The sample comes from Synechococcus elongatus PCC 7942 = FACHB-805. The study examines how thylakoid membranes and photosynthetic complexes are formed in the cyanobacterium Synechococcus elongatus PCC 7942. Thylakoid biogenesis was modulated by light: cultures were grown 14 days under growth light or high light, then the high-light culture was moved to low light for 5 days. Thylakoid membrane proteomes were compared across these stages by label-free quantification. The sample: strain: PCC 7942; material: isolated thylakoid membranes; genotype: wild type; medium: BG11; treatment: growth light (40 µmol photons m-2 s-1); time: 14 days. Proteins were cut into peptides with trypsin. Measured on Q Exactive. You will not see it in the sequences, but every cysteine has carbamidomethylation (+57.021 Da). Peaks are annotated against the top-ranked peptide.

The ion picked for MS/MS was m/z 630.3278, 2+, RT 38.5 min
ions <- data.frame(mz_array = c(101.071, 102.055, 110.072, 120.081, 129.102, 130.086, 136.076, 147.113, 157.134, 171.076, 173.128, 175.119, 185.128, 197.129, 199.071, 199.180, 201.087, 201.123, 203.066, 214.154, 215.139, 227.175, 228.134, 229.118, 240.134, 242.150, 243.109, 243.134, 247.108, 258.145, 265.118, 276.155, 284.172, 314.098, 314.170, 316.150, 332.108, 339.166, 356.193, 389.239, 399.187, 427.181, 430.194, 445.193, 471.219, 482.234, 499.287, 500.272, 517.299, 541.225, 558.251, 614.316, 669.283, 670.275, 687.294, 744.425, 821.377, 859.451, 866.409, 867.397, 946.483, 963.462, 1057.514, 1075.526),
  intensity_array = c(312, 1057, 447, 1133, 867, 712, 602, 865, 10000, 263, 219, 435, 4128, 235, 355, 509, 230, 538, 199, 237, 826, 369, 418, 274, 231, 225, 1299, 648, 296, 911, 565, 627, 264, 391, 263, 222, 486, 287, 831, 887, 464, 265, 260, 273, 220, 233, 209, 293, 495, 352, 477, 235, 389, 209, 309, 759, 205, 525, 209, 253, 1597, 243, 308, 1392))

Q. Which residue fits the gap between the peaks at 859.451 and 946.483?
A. Spacing 87.032 -> serine (S), residue mass 87.032.

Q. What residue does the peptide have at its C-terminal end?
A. The residue is lysine (K).

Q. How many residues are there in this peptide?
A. It contains 11 residues.

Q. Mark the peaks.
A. y1 +K (147.113), y2 +E (276.155), y3 +I (389.239), y4 +Q (517.299), y6 +IN (744.425), y7 +D (859.451), y8 +S (946.483), y9 +E (1075.526), b2 +AL (185.128), b3 +E (314.170), y1-H2O (129.102), y1-NH3 (130.086), y2-H2O (258.145), y4-H2O (499.287), y4-NH3 (500.272), y5-NH3 (614.316), y9-H2O (1057.514), a2 (157.134), DI-CO internal (201.123), SD internal (203.066), QI-CO internal (214.154), LE-CO internal (215.139), IN internal (228.134), DI internal (229.118), QI internal (242.150), NQ internal (243.109), LE internal (243.134), ESD-H2O internal (314.098), SDI internal (316.150), ESD internal (332.108), INQ internal (356.193), SDIN internal (430.194), LESD internal (445.193), DINQ internal (471.219), imm Q (101.071), imm E (102.055)

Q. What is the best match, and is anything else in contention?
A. ALESDINQIEK (almost certain)

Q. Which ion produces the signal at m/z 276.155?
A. Ion y2 is the peak at m/z 276.155: the last 2 residues (EK), charge 1+.

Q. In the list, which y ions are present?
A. y1, y2, y3, y4, y6, y7, y8 and y9.

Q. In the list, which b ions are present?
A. b2 and b3.

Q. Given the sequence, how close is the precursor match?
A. Theoretical m/z = 630.3275, thus error = +0.4 ppm.